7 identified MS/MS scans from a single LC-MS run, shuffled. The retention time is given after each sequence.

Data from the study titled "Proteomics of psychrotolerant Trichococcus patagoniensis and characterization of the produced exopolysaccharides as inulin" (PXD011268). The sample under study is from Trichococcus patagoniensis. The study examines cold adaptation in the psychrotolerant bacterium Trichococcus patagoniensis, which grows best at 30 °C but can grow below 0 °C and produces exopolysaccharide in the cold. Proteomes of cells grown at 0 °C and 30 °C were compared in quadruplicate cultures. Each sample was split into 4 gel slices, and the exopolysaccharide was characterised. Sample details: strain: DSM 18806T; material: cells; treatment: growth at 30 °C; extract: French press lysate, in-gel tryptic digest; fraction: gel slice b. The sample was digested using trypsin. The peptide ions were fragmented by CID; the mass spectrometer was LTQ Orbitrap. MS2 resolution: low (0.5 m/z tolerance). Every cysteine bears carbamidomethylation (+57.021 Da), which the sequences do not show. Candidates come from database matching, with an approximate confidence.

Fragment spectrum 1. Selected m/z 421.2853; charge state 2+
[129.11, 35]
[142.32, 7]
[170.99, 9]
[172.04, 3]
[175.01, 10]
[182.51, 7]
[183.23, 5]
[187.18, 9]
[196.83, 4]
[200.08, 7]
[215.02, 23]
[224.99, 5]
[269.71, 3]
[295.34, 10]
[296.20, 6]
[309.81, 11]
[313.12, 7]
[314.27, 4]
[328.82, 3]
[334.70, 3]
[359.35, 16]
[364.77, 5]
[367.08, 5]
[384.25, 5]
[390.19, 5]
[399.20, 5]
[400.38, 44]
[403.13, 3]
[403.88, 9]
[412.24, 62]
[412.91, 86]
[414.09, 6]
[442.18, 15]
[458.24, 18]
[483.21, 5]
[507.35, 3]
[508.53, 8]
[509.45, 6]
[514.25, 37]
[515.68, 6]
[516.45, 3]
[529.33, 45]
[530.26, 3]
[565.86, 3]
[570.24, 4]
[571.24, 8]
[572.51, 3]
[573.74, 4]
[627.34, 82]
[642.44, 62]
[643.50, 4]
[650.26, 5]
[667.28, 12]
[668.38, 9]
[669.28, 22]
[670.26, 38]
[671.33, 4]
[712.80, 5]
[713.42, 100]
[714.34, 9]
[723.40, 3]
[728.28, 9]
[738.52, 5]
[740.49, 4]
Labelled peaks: 175.01 y1 | 359.35 y3 | 458.24 y4 | 529.33 y5 | 642.44 y6 | 713.42 y7 | 200.08 b2 | 313.12 b3 | 384.25 b4 | 483.21 b5 | 667.28 b7 | 295.34 b3-H2O | 412.24 precursor-H2O^2 | 530.26 y5+i | 643.50 y6+i | 714.34 y7+i
Proposed peptide: KAIAVALR, very strong, 98%
Eluted at 16.9 min

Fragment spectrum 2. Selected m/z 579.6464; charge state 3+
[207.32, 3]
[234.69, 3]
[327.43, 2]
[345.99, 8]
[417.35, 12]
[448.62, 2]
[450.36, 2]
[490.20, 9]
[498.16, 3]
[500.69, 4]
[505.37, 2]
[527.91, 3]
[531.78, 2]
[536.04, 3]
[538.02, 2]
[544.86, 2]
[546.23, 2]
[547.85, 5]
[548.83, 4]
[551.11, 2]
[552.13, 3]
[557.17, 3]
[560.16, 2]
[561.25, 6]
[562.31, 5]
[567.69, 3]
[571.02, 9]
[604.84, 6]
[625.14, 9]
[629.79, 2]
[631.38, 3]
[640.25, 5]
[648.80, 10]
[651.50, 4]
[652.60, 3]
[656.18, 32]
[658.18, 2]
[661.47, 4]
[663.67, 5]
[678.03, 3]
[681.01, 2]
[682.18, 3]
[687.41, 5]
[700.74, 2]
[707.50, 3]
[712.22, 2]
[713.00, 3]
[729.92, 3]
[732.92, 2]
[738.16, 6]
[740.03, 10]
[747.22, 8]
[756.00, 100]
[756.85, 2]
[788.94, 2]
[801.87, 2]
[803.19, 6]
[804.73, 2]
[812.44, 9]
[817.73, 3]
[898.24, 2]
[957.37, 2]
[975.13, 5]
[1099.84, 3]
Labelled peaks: 345.99 y3 | 417.35 y4 | 490.20 y9^2 | 547.85 y10^2 | 756.00 y14^2 | 812.44 y15^2 | 747.22 y14-H2O^2 or y14-NH3^2
Proposed peptide: ILSESLDAKYSLAGNR, very strong, 99%
Eluted at 27.4 min

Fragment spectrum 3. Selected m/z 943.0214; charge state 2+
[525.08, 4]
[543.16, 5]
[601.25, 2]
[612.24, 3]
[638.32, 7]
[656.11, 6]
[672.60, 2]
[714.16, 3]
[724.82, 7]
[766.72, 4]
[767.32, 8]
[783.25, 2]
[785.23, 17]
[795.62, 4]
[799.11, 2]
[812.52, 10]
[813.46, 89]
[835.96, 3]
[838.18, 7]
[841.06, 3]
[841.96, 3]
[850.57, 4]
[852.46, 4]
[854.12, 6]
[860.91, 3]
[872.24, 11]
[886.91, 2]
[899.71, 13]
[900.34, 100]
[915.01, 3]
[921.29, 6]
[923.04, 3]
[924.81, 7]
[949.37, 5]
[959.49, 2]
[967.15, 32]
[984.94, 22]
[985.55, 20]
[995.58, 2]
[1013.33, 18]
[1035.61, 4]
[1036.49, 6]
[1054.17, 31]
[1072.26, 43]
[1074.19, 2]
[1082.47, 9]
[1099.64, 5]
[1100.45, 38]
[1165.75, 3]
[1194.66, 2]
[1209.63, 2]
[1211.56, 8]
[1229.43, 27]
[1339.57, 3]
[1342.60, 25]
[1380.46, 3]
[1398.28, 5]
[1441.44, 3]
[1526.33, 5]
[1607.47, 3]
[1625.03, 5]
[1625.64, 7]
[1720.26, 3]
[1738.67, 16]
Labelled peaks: 813.46 y7 | 900.34 y8 | 1013.33 y9 | 1100.45 y10 | 1229.43 y11 | 1342.60 y12 | 543.16 b6 | 656.11 b7 | 785.23 b8 | 872.24 b9 | 985.55 b10 | 1072.26 b11 | 1738.67 b17 | 1082.47 y10-H2O | 1211.56 y11-H2O | 525.08 b6-H2O | 638.32 b7-H2O | 767.32 b8-H2O | 854.12 b9-H2O | 967.15 b10-H2O | 1054.17 b11-H2O | 1380.46 b14-H2O
Proposed peptide: ALGSDVLESLSPTQQVIK, very strong, 99%
Eluted at 40.7 min

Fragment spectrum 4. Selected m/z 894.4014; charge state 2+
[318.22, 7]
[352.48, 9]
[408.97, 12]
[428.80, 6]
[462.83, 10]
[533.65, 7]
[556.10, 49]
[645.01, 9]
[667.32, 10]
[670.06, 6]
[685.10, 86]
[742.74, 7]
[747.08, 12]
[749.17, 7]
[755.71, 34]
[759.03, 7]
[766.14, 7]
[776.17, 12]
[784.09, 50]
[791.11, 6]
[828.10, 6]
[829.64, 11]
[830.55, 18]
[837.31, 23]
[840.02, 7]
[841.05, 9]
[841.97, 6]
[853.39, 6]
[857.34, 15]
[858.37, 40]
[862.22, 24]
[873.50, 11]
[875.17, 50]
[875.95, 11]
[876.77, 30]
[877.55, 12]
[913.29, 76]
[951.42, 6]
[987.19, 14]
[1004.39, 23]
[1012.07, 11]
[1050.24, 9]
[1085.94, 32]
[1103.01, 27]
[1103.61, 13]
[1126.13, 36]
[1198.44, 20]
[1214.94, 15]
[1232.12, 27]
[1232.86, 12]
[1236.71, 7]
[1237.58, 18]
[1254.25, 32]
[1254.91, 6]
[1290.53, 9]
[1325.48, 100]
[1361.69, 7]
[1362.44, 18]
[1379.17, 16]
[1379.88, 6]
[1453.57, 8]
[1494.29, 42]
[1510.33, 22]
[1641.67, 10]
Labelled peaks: 408.97 y3 | 556.10 y4 | 685.10 y5 | 784.09 y6 | 913.29 y7 | 1012.07 y8 | 1126.13 y9 | 1254.25 y10 | 1325.48 y11 | 1453.57 y12 | 1510.33 y13 | 755.71 y13^2 | 837.31 y14^2 | 462.83 b4 | 776.17 b7 | 875.17 b8 | 1004.39 b9 | 1232.12 b11 | 1379.17 b12 | 1494.29 b13 | 1641.67 b14 | 766.14 y6-H2O | 828.10 y14-H2O^2 | 645.01 b6-NH3 | 759.03 b7-NH3 | 857.34 b8-H2O | 987.19 b9-NH3 | 1362.44 b12-NH3
Proposed peptide: NYGQAQNVEVEFDM(ox)K, very strong, 99%
Eluted at 26.0 min

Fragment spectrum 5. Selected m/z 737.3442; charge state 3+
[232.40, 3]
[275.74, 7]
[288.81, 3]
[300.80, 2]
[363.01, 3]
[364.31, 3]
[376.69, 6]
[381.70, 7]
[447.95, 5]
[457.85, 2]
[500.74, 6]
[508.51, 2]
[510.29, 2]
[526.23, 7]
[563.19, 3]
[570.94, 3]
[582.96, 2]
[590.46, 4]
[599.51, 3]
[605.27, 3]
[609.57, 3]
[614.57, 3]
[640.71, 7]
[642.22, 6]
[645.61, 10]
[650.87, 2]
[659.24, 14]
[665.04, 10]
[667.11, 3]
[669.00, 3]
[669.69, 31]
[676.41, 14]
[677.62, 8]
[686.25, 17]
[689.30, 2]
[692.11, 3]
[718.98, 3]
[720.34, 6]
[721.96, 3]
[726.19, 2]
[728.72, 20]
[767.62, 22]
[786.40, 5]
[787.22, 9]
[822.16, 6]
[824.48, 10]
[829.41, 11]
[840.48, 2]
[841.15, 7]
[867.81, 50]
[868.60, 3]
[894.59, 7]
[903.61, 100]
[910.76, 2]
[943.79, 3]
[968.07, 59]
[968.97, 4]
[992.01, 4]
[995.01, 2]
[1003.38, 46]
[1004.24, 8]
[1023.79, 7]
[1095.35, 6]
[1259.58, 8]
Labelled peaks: 686.25 y12^2 | 767.62 y13^2 | 824.48 y14^2 | 867.81 y15^2 | 903.61 y16^2 | 968.07 y17^2 | 645.61 y17^3 | 1003.38 y18^2 | 669.69 y18^3 | 563.19 b6 | 840.48 b8 | 659.24 b7-H2O
Proposed peptide: GFAEASNYAAIDNAPEERER, very strong, 99%
Eluted at 24.9 min

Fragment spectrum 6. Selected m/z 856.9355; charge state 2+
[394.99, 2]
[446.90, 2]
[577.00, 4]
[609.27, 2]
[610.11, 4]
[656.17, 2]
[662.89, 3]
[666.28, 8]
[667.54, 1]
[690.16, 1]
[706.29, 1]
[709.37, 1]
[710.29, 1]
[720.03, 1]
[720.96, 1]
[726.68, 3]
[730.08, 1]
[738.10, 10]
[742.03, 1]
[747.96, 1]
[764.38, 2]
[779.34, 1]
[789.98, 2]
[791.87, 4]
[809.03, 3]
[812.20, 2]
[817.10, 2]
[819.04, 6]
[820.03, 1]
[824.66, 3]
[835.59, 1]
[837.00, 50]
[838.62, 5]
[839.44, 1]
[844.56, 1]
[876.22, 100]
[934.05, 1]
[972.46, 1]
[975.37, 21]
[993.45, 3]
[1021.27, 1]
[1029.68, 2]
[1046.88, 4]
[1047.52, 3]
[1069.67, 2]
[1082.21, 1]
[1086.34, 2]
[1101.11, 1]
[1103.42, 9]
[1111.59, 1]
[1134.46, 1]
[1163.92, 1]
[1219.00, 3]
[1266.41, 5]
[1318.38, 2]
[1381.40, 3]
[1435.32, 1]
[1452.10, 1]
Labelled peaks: 609.27 y5 | 666.28 y6 | 876.22 y8 | 975.37 y9 | 1103.42 y10 | 1266.41 y11 | 1381.40 y12 | 726.68 y13^2 | 446.90 b4 | 610.11 b5 | 738.10 b6 | 837.00 b7 | 1047.52 b9 | 1318.38 b12 | 819.04 b7-H2O | 820.03 b7-H2O+i
Proposed peptide: FIADYQVPIGDVM(ox)TK, very strong, 99%
Eluted at 33.8 min

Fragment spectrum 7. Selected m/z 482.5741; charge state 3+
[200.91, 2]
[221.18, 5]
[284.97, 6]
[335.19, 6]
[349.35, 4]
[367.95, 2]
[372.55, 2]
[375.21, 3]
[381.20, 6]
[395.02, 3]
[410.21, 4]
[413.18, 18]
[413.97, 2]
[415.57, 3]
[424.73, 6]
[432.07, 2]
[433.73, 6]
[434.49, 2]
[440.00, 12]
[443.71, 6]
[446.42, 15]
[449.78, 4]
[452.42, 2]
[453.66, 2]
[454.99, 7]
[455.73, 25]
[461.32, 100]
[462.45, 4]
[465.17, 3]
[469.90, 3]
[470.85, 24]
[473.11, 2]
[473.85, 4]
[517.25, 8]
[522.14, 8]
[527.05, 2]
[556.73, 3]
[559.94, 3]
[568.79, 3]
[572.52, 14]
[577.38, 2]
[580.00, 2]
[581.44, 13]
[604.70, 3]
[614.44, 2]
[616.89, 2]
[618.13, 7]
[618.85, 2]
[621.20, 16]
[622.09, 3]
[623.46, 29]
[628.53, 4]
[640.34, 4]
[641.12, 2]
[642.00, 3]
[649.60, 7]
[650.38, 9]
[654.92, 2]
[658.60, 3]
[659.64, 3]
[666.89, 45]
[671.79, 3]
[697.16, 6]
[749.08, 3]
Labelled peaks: 522.14 y4 | 621.20 y5 | 517.25 y8^2 | 581.44 y9^2 | 284.97 b2 | 697.16 b5 | 650.38 b10^2 | 413.18 b6^2 or b3 | 622.09 y5+i
Proposed peptide: M(ox)HQFHKVEM(ox)VK, very strong, 99%
Eluted at 8.2 min